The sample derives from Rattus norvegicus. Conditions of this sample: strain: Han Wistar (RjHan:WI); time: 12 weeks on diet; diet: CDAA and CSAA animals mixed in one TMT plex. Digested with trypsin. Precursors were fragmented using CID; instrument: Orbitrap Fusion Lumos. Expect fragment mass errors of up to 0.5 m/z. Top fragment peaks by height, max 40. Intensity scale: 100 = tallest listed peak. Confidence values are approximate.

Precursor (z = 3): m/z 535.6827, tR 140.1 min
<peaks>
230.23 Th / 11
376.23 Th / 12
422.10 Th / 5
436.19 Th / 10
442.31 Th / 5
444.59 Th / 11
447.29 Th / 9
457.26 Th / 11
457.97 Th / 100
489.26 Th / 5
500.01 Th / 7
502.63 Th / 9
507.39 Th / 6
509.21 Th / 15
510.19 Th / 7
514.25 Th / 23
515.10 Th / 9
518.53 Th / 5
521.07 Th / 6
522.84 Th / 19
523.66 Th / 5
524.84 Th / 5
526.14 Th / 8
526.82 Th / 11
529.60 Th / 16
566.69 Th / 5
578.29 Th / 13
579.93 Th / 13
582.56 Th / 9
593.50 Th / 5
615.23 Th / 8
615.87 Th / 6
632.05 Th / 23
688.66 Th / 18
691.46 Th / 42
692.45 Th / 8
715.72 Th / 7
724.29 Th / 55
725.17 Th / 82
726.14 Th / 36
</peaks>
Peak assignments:
y1+ +K[+229.1629] 376.23
y2+ +A 447.29
y3+ +M 578.29
y4+ +L 691.46
y6++ +K[+229.1629]D 582.56
y7++ +V 632.05
b2+ +[+229.1629]-IV 442.31
b4++ +K[+229.1629]D 457.97
b5++ +L 514.25
b6++ +M 579.93
b7++ +A 615.23
y4+ iso1 692.45
ID: [+229.1629]-IVK[+229.1629]DLMAK[+229.1629]
How sure: confident
Alternatives: nothing close
Mods: a TMT 6/10/11-plex tag on the N-terminus, a TMT 6/10/11-plex tag on K3 and a TMT 6/10/11-plex tag on K8
Chemical formula: C65[13C]12H136N13[15N]3O17S
Error: -2.6 ppm
Backbone bonds with an ion: 6 of 7
Source protein: Phosphoglycerate kinase 1 (Pgk1, P16617)
Location: 265-272
Organism: Rattus norvegicus
Precursor neutral mass: 1604.026 Da
Order not fixed by the main ion series: K3-D4